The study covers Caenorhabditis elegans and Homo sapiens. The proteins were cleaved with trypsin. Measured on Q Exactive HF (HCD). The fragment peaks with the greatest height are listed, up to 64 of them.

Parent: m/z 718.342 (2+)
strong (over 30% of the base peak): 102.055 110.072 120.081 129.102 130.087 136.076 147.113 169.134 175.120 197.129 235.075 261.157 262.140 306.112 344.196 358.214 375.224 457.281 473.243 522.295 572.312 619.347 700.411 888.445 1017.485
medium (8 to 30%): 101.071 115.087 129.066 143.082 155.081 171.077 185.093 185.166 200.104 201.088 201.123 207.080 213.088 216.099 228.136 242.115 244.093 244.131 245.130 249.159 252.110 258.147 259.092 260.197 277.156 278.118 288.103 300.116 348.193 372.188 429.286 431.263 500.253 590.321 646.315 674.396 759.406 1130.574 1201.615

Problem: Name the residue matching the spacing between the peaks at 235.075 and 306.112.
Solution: Gap 71.037: alanine (A), residue mass 71.037.

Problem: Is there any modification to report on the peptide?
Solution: Yes, it is modified: oxidation on M1.

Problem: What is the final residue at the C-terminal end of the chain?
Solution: K, that is, lysine.

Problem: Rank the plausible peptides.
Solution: M(ox)SALEELEQQNK
Assignment confidence: 99%

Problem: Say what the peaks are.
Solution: y1 (147.113), y2 (261.157), y5 (646.315), y6 (759.406), y7 (888.445), y8 (1017.485), y9 (1130.574), y10 (1201.615), b2 (235.075), b3 (306.112), y1-18 (129.102), y1-17 (130.087), y2-17 (244.131), y3-17 (372.188), y4-17 (500.253), b2-64 (171.077), b3-64 (242.115), b3-18 (288.103), a2 (207.080), a3 (278.118), imm Q (101.071), imm E (102.055)

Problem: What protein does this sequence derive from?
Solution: Septin (unc-59, Q9U334, Caenorhabditis elegans), residues 368 to 379.